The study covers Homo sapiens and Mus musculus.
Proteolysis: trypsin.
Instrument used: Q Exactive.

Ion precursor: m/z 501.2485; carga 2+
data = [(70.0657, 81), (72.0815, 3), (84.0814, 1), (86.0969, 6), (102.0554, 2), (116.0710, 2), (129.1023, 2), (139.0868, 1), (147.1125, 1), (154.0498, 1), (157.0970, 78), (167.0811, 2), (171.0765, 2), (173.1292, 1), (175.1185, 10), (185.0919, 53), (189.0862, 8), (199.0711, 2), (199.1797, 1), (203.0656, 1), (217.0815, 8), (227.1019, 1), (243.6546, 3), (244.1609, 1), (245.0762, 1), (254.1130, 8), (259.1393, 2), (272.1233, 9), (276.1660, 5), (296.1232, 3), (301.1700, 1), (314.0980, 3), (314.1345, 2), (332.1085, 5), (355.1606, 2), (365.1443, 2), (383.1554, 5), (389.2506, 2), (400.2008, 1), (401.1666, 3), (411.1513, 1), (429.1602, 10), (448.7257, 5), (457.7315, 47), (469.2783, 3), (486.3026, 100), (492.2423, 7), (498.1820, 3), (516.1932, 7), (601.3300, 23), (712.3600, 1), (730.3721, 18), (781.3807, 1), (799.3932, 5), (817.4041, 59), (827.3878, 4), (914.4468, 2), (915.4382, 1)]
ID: SPSEDPLTR
Confidence in the match: 0.99
Mods: none; Molecular formula: C41H68N12O17; Monoisotopic mass: 1000.4825 Da; Error: -0.1 ppm; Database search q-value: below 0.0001; Species: Homo sapiens; Neutral mass: 1000.482 Da
Fragment ions: 486.3026 y4, 70.0657 immonium P, 157.0970 a2, 817.4041 y7, 185.0919 b2, 457.7315 y8++, 601.3300 y5, 730.3721 y6, 429.1602 int(PSED), 175.1185 y1, 272.1233 b3, 217.0815 int(SE), 189.0862 int(SE-CO), 254.1130 b3-H2O, 516.1932 b5, 492.2423 parent-H2O++, 86.0969 immonium L/I, 799.3932 y7-H2O, 448.7257 y8-H2O++, 332.1085 int(SED), 276.1660 y2, 383.1554 b4-H2O, 401.1666 b4, 243.6546 y4++, 296.1232 int(PSE-H2O), 314.0980 int(SED-H2O), 469.2783 y4-NH3, 498.1820 b5-H2O, 199.0711 int(SE-H2O), 314.1345 int(PSE), 389.2506 y3, 167.0811 b2-H2O, 259.1393 y2-NH3, 102.0554 immonium E, 712.3600 y6-H2O, 400.2008 y7-H2O++, 245.0762 int(ED), 301.1700 y5++